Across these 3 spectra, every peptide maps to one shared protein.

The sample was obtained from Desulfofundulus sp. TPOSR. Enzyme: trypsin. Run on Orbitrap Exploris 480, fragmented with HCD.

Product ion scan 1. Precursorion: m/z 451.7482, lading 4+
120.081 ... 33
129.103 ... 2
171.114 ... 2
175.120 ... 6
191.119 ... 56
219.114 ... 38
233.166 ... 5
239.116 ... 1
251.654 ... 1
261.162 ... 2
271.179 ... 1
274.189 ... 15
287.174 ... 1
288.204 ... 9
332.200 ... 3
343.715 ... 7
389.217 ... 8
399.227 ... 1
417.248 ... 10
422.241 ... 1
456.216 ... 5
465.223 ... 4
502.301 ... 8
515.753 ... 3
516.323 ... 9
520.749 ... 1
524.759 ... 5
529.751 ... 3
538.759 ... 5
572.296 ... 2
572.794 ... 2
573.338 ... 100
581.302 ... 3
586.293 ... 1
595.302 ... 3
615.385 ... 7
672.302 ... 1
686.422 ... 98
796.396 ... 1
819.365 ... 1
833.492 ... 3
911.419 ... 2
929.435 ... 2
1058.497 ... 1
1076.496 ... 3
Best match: EKLDRGDDFILLDVR
ID confidence: high
Peaks accounted for:
imm F 120.081
y1+ 175.120
y4++ 251.654
y2+ 274.189
y3+ 389.217
b8-H2O++ 456.216
b8++ 465.223
y4+ 502.301
b9-H2O++ 529.751
b9++ 538.759
b10-H2O++ 586.293
b10++ 595.302
y5+ 615.385
b7-H2O+ 796.396
b8-H2O+ 911.419
b8+ 929.435
b9-H2O+ 1058.497

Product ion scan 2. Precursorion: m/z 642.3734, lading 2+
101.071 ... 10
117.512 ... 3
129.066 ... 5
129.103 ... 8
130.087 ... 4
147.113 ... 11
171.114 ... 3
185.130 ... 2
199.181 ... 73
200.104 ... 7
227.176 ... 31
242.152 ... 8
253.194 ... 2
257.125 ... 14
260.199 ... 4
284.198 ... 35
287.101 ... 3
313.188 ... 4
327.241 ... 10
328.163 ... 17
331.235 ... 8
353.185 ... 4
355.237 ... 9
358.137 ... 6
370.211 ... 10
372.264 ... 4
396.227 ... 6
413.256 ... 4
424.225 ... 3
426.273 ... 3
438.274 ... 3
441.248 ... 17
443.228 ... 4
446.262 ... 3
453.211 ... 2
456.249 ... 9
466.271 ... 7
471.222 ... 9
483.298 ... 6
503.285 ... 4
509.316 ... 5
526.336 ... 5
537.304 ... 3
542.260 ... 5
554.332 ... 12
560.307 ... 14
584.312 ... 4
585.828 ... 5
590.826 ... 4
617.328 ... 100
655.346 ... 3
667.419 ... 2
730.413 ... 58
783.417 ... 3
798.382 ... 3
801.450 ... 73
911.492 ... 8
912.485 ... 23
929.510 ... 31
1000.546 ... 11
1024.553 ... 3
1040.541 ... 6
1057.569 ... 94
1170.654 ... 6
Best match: LLGAQAIGGGDAIK
ID confidence: high
Peaks accounted for:
imm Q 101.071
internal GA 129.066
y1-H2O+ 129.103
y1-NH3+ 130.087
y1+ 147.113
internal LG 171.114
internal AI 185.130
a2+ 199.181
internal AQ 200.104
b2+ 227.176
internal LGA 242.152
internal GAQ 257.125
y2+ 260.199
b3+ 284.198
internal GGGD 287.101
internal QAI 313.188
a4+ 327.241
internal GAQA 328.163
y3+ 331.235
b4+ 355.237
internal LGAQ 370.211
y4+ 446.262
y10-H2O++ 456.249
b5-NH3+ 466.271
b5+ 483.298
y5+ 503.285
a6+ 526.336
b6-NH3+ 537.304
b6+ 554.332
y6+ 560.307
y13++ 585.828
y7+ 617.328
b7+ 667.419
y8+ 730.413
y9+ 801.450
y10-H2O+ 911.492
y10-NH3+ 912.485
y10+ 929.510
y11+ 1000.546
b12+ 1024.553
y12-NH3+ 1040.541
y12+ 1057.569
y13+ 1170.654

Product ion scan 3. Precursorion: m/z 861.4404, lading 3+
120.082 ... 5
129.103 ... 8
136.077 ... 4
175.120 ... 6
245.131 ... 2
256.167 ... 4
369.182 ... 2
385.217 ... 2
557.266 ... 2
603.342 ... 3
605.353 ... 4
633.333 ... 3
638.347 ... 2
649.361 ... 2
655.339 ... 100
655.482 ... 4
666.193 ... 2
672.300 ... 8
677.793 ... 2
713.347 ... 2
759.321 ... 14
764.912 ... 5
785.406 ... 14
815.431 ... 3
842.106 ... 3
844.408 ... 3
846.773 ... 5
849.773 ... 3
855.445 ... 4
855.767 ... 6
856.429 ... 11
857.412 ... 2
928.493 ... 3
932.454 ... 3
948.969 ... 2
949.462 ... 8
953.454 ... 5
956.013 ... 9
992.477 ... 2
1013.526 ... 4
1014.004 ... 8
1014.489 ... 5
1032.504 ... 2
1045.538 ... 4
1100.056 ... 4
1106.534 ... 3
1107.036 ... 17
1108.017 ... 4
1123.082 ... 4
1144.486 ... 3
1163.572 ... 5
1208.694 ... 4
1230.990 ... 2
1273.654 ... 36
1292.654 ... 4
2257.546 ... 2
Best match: LDRGDDFILLDVRTPEQFNYR
ID confidence: high
Peaks accounted for:
imm F 120.082
imm Y 136.077
y1+ 175.120
b3+ 385.217
b5+ 557.266
y10++ 655.339
b6+ 672.300
b13++ 764.912
y19+++ 785.406
b14++ 815.431
p-H2O+++ 855.445
p-NH3+++ 855.767
b16++ 928.493
b8+ 932.454
y7+ 953.454
y15++ 956.013
y16++ 1013.526
b9+ 1045.538
b19++ 1123.082
b11+ 1273.654
y10-NH3+ 1292.654

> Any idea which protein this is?
NADPH-dependent 2,4-dienoyl-CoA reductase, sulfur reductase (SAMN02745219_01747, A0A1M6GIJ0, Desulfofundulus thermosubterraneus).

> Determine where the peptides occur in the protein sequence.
LLGAQAIGGGDAIK (395-408), EKLDRGDDFILLDVR (469-483), LDRGDDFILLDVRTPEQFNYR (471-491).

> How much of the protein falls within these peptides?
Residues covered: 37; residues in the protein: 559; coverage: 7%.